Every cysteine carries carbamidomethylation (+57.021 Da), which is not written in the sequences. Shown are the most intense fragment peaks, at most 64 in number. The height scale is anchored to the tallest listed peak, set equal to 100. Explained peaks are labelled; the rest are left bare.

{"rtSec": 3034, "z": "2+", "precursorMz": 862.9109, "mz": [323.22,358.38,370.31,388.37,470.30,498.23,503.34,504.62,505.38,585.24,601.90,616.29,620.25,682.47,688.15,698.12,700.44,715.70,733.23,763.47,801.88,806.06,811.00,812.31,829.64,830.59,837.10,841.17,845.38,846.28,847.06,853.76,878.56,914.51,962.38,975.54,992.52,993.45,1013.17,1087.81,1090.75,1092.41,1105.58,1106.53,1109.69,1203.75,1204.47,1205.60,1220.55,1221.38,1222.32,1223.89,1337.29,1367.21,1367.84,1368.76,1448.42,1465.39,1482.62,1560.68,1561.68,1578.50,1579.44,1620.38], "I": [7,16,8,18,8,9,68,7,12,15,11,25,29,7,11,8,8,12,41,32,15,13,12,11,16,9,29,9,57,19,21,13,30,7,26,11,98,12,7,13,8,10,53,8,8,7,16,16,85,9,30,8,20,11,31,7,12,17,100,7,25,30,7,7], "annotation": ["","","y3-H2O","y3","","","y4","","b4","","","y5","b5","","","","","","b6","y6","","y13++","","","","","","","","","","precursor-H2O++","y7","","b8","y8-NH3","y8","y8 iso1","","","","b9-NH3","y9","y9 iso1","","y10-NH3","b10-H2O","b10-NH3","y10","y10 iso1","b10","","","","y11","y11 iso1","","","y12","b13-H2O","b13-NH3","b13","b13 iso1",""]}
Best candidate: NQDFDLNDFLDQIK (99%)
Modifications: none
Molecular formula: C76H113N19O27
Theoretical neutral mass: 1723.8053 Da
Mass error: +1.1 ppm
Matched intensity: 67%
Cleavages seen: 12 of 13
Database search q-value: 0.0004
Protein: Signal recognition particle protein (ffh, A0ABY6HA56)
Location: 326-339
Neutral mass: 1723.807 Da
Order taken from the database: Q12-I13

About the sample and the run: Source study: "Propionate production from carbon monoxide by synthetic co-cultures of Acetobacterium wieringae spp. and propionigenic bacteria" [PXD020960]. The study's record names Acetobacterium wieringae and Anaerotignum neopropionicum DSM 3847. Experimental condition: strain: Acetobacterium wieringae strain JM + Anaerotignum neopropionicum DSM 3847; material: cell pellet; treatment: carbon monoxide with 20 mM acetate; medium: basal medium with 1 mM formate, 0.1 g/L yeast extract, 20 mM acetate, CO/N2/CO2 (50:30:20) headspace; time: day 15; extract: SDS lysate, in-gel trypsin digest; fraction: gel slice 2. The peptides come from proteins digested with trypsin. MS2 spectra: CID, acquired on LTQ Orbitrap. Expect fragment mass errors of up to 0.5 m/z.